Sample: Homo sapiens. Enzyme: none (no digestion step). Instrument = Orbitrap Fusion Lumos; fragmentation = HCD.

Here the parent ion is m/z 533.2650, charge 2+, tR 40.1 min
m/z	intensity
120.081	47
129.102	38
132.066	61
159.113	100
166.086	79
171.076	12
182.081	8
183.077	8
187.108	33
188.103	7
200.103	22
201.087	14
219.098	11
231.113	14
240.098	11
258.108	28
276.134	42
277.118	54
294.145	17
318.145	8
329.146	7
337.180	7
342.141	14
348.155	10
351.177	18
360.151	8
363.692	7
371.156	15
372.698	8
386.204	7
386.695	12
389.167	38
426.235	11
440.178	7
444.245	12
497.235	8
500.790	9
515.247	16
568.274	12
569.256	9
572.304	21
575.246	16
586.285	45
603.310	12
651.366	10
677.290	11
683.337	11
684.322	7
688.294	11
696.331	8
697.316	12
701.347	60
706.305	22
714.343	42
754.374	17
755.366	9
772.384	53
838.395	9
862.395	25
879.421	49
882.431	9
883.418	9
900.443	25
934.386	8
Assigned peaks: y1 +F 166.086 | y2 +Q 294.145 | y7 879.421 | b2 +SV 187.108 | b4 +KE 444.245 | b5 +Q 572.304 | b6 +E 701.347 | b6^2 351.177 | b7 +A 772.384 | b7^2 386.695 | b8 +Q 900.443 | y2-18 276.134 | y2-17 277.118 | y3-17 348.155 | y7-17 862.395 | b4-18 426.235 | b6-18 683.337 | b6-17 684.322 | b7-18 754.374 | b8-18 882.431 | b8-17 883.418 | a2 159.113 | int EA-18 183.077 | int AQ 200.103 | int EA 201.087 | int EQ-18 240.098 | int EQ 258.108 | int QEA 329.146 | int KEQ 386.204 | int KEQE 515.247 | imm. F 120.081
Peptide candidates:
1. SVKEQEAQF	99%
PTMs: none | Formula: C46H72N12O17 | Error: +1.5 ppm | Intensity explained: 62% | Backbone bonds with an ion: 6 of 8 | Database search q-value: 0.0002 | Protein: Catenin delta-1 (CTNND1, O60716) | Position in protein: 15-23 | Organism: Homo sapiens | Stretches of unproven order: S1-V2, K3-E4